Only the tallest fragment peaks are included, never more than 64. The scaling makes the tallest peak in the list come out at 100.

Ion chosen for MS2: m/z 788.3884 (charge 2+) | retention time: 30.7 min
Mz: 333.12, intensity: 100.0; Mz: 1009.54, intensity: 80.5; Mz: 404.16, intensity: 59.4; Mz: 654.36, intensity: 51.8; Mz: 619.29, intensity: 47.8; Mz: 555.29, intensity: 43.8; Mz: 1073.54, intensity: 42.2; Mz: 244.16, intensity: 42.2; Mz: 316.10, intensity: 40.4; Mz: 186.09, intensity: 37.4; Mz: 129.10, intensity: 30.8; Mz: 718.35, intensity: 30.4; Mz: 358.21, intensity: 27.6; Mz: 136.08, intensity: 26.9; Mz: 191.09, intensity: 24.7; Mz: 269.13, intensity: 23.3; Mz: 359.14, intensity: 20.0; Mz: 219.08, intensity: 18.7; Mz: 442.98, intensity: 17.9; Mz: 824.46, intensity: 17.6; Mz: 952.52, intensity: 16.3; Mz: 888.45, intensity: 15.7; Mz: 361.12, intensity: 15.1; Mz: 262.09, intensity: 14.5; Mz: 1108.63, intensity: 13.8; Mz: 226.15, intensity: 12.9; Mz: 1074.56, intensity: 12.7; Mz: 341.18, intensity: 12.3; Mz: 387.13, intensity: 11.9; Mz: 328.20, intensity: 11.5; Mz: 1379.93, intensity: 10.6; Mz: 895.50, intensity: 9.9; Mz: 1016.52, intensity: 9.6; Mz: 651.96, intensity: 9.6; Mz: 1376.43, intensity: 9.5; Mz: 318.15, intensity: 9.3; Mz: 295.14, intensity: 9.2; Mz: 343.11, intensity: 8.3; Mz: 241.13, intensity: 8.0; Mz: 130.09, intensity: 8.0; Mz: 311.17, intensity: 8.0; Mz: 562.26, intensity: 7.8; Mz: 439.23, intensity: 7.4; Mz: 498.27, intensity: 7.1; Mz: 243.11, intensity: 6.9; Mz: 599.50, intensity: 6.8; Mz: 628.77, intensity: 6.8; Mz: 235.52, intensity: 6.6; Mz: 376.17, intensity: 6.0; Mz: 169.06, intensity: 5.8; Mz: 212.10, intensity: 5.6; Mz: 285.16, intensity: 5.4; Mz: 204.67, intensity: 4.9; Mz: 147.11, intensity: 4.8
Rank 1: ANM[Oxidation]AVGGAGIVGGM[Oxidation]NPK, 99%
Modified residues: oxidation on M3 and oxidation on M14
Formula: C64H110N20O22S2
Precursor error: +4.9 ppm
Intensity explained: 83%
Backbone bonds with an ion: 12 of 16
Protein match: Glutaconyl-CoA decarboxylase subunit alpha (HMPREF9195_01433, A0AA87TER5)
Location: 211-227
Peak labels: {"y(1)-H2O+": 129.10, "y(1)-NH3+": 130.09, "y(1)+": 147.11, "b(2)-NH3+": 169.06, "b(2)+": 186.09, "int. M[Oxidation]A-CO": 191.09, "int. NP": 212.10, "int. M[Oxidation]A": 219.08, "y(2)-H2O+": 226.15, "int. GGAG": 243.11, "y(2)+": 244.16, "int. NM[Oxidation]": 262.09, "b(3)-CH4SO+": 269.13, "int. AVGG": 285.16, "b(3)-NH3+": 316.10, "int. M[Oxidation]AV": 318.15, "b(3)+": 333.12, "y(3)-NH3+": 341.18, "y(3)+": 358.21, "int. M[Oxidation]NP": 359.14, "a(4)+": 376.17, "b(4)-NH3+": 387.13, "b(4)+": 404.16, "b(5)-CH4SO+": 439.23, "y(5)-CH4SO+": 498.27, "y(6)-CH4SO+": 555.29, "y(5)+": 562.26, "y(6)+": 619.29, "y(7)-CH4SO+": 654.36, "y(7)+": 718.35, "y(9)-CH4SO+": 824.46, "y(9)+": 888.45, "y(10)-CH4SO+": 895.50, "y(11)-CH4SO+": 952.52, "y(12)-CH4SO+": 1009.54, "y(11)+": 1016.52, "y(12)+": 1073.54}

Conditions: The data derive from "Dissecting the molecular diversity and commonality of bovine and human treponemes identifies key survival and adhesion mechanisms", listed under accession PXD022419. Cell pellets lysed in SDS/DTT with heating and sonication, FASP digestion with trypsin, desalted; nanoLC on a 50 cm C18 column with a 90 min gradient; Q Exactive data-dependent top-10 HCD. Sample conditions: organism: Treponema sp. T19; material: cell pellet. Digest: trypsin. The instrument was Q Exactive.